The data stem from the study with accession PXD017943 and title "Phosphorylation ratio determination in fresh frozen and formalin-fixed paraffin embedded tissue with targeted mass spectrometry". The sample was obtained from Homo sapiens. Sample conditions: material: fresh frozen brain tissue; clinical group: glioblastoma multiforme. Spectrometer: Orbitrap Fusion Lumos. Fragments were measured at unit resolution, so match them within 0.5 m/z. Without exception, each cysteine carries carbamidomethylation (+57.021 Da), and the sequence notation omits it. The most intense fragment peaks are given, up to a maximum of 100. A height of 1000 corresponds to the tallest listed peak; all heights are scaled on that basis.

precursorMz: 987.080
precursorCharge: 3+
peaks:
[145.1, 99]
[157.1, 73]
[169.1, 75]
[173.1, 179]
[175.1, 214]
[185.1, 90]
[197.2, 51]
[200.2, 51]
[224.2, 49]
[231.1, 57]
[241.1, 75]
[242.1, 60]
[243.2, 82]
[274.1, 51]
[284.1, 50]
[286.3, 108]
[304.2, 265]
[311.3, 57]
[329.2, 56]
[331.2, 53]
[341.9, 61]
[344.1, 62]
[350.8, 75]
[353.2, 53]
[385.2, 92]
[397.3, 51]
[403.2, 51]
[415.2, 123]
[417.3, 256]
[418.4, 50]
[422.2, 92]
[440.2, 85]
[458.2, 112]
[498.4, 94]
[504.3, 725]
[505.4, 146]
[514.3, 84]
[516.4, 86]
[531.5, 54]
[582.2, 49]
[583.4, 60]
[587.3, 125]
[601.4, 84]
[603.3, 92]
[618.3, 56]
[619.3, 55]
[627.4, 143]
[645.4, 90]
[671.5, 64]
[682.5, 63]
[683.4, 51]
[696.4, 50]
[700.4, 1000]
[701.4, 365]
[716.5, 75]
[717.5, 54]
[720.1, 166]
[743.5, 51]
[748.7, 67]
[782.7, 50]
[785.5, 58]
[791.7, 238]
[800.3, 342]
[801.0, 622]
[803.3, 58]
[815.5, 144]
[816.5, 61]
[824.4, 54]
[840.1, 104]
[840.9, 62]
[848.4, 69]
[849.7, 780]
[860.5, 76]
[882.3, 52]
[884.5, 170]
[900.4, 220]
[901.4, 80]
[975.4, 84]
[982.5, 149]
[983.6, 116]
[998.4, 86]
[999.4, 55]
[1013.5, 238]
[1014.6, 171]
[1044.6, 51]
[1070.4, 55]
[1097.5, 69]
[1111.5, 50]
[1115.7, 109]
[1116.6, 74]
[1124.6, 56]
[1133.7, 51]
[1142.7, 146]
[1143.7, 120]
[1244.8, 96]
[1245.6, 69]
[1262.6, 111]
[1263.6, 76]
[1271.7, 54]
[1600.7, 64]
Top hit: TALETESQDSAEPSGSEEES(+79.97)DPVSLER 99%
PTMs: phosphorylation on S20 | Elemental formula: C115H184N31O58P | Monoisotopic mass: 2958.2139 Da | Protein match: Nestin (NES, P48681) | Location: 1483-1509 | Observed mass: 2958.218 Da
What each peak is: 700.4 y6 | 849.7 y15 2+ | 504.3 y4 | 801.0 y14 2+ | 701.4 y6 M+1 | 304.2 y2 | 417.3 y3 | 1013.5 y9-H3PO4 | 900.4 y17-H3PO4 2+ | 175.1 y1 | 173.1 b2 | 1014.6 y9-H3PO4 M+1 | 884.5 y8-H3PO4 | 982.5 y8 | 505.4 y4 M+1 | 815.5 y7 | 627.4 b6-H2O | 415.2 b4 | 983.6 y8 M+1 | 1262.6 b12 | 286.3 b3 | 145.1 a2 | 498.4 b5-H2O | 603.3 y5 | 645.4 b6 | 516.4 b5 | 975.4 b9 | 1263.6 b12 M+1 | 350.8 y6 2+ | 157.1 y1-H2O | 1600.7 y14 | 682.5 y6-H2O | 816.5 y7 M+1 | 1271.7 y11-H3PO4 | 397.3 b4-H2O | 1044.6 b10-H2O | 1111.5 y9 | 418.4 y3 M+1